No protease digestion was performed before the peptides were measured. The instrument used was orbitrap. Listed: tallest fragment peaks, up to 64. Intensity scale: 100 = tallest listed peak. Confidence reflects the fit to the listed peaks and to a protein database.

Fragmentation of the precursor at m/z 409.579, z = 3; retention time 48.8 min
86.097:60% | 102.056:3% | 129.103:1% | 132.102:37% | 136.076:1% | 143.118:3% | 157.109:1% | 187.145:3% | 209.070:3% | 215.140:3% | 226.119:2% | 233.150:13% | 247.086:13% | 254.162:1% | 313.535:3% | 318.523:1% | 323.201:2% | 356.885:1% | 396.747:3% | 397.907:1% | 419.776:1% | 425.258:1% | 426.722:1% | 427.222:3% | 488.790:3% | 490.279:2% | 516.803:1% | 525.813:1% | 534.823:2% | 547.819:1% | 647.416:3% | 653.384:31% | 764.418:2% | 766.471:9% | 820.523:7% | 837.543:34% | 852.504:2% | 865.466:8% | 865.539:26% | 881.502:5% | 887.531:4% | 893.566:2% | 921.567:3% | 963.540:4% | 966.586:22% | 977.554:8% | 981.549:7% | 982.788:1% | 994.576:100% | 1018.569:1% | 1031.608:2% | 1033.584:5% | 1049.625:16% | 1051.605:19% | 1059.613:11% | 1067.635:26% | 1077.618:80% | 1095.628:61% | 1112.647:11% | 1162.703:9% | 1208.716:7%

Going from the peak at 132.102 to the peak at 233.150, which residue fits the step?
Measured gap 101.048 versus residue mass 101.048: a match to threonine (T).

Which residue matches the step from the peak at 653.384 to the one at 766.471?
Observed difference: 113.087. Matching residue: leucine or isoleucine (L/I). Residue mass: 113.084.

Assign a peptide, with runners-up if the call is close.
RPRKDLVETL [firm, 99%]

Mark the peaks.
{"994.58": "b8+", "1077.62": "b9-H2O+", "1095.63": "b9+", "86.10": "Imm-L/I", "132.10": "y1+", "837.54": "a7+", "653.38": "b5+", "1067.64": "a9+", "865.54": "b7+", "966.59": "a8+", "233.15": "y2+", "766.47": "b6+", "977.55": "b8-NH3+", "215.14": "y2-H2O+", "102.06": "Imm-E", "488.79": "b8-H2O++", "254.16": "b2+"}

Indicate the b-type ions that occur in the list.
b2, b5, b6, b7, b8 and b9.

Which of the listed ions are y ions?
y1 and y2.

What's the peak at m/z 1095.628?
Assignment for m/z 1095.628: b9+, i.e. the first 9 residues (RPRKDLVET), charge 1+.

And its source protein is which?
DNA-dependent metalloprotease SPRTN (SPRTN, Q9H040), residues 100 to 109.